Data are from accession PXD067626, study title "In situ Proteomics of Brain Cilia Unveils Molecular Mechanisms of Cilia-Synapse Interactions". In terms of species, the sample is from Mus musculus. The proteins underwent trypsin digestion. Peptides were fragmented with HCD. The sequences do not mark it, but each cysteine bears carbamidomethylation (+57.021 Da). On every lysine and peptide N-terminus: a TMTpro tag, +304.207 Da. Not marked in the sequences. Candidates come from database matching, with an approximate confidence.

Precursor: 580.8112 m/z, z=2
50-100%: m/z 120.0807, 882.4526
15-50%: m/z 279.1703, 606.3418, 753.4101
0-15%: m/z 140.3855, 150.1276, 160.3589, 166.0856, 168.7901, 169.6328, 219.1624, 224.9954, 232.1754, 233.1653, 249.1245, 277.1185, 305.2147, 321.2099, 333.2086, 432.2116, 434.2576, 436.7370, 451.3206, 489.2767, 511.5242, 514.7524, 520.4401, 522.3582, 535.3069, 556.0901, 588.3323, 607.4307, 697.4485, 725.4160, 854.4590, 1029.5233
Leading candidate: ETAFEFL (98%)
Mods: only the fixed ones
Formula: C49[13C]7H82N8[15N]2O16
Precursor mass error: -0.6 ppm
Intensity explained: 84%
Cleavages seen: 6 of 6
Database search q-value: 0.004
Measured neutral mass: 1159.608 Da
Stretches of unproven order: none
Peak assignments: 120.0807 [Imm-F]; 249.1245 [internal FE-CO]; 277.1185 [internal FE]; 279.1703 [y2]; 305.2147 [cleaved tag]; 434.2576 [b1]; 535.3069 [b2]; 588.3323 [b3-H2O]; 606.3418 [b3]; 725.4160 [a4]; 753.4101 [b4]; 854.4590 [a5]; 882.4526 [b5]; 1029.5233 [b6]